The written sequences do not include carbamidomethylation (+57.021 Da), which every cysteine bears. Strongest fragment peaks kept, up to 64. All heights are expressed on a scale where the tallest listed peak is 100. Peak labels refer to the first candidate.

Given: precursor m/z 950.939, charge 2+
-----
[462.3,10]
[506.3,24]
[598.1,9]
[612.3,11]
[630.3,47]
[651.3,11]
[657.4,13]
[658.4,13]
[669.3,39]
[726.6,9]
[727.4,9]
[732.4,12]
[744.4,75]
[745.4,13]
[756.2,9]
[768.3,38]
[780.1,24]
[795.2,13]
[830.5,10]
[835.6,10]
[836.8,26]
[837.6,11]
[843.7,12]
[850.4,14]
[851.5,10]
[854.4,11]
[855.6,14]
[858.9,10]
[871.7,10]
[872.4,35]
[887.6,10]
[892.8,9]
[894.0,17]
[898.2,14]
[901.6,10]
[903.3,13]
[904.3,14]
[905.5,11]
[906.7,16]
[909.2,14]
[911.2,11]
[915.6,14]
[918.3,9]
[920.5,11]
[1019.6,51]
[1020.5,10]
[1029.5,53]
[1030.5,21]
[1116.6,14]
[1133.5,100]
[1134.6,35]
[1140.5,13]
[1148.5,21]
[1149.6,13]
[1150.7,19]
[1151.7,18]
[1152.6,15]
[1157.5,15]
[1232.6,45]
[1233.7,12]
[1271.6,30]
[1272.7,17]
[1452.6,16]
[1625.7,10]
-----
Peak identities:
1133.5 y10
744.4 y7
1029.5 b9
1019.6 y9
630.3 y6
1232.6 y11
669.3 b6
768.3 b7
1134.6 y10 M+1
872.4 y8
1271.6 b11
506.3 b5
1030.5 b9 M+1
1272.7 b11 M+1
1452.6 y13
1157.5 b10
1140.5 b10-NH3
745.4 y7 M+1
1233.7 y11 M+1
612.3 y6-H2O
651.3 b6-H2O
854.4 y8-H2O or a8
1020.5 y9 M+1
1625.7 b15
462.3 y4
Proposed sequence: [+27.9949]-SLGYGYVNFQNPADAEK
ID confidence: moderate, 75%
Not ruled out: S[+27.9949]LGYGYVNFQNPADAEK [very weak, 15%]
From protein: Polyadenylate-binding protein (TCDM_00069, V5DUJ1)

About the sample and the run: Sampled organism(s): Trypanosoma cruzi Dm28c. The sample: strain: Dm28c; treatment: pull-down bait TcSub2. Digestion: trypsin. The instrument used was LTQ Orbitrap XL ETD. MS2 resolution: low (0.5 m/z tolerance).